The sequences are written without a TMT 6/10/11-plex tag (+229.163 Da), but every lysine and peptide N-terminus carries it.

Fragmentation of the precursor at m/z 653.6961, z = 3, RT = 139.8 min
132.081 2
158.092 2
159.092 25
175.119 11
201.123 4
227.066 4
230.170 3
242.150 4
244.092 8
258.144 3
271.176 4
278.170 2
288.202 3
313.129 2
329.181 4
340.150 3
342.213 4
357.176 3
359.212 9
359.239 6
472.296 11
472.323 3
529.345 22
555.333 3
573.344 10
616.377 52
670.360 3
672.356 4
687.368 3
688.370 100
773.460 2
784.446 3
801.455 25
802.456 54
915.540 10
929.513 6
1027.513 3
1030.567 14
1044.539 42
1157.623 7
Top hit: ELTDLQDLWSGIALR - 0.99
Mods: only the fixed ones; Elemental formula: C85[13C]4H144N21[15N]O27; Precursor mass error: -0.6 ppm; Matched intensity: 95%; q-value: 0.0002; Source protein: Muscle-specific protein 300 kDa (Msp300, M9MRD1); Protein's organism: Drosophila melanogaster; Neutral mass: 1958.066 Da; Order not shown by the fragments: none
Explained peaks: y1-NH3 (158.09), immonium W (159.09), y1 (175.12), intact tag (230.17), internal LQ (242.15), internal QD (244.09), internal SGI (258.14), y2-NH3 (271.18), y2 (288.20), internal SGIA (329.18), y3-NH3 (342.21), internal DLQ (357.18), b1 (359.21), y3 (359.24), b2 (472.30), y4 (472.32), y5 (529.35), b3-H2O (555.33), b3 (573.34), y6 (616.38), b4-H2O (670.36), b4 (688.37), a5 (773.46), y7-H2O (784.45), b5 (801.46), y7 (802.46), y8 (915.54), b6 (929.51), b7-NH3 (1027.51), y9 (1030.57), b7 (1044.54), b8 (1157.62)

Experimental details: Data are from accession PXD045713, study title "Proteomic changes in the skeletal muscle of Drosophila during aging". The sample was prepared from Drosophila melanogaster. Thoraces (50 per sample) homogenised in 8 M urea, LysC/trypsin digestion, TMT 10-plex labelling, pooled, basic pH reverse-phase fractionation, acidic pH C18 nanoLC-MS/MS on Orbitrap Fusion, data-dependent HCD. Sample conditions: run type: fraction series; strain: w1118; material: thorax (skeletal muscle), male; mixed conditions: age 1 week and 8 weeks; fraction: 1. The protease used was trypsin. The measurements used Orbitrap Fusion as the mass spectrometer and HCD for fragmentation.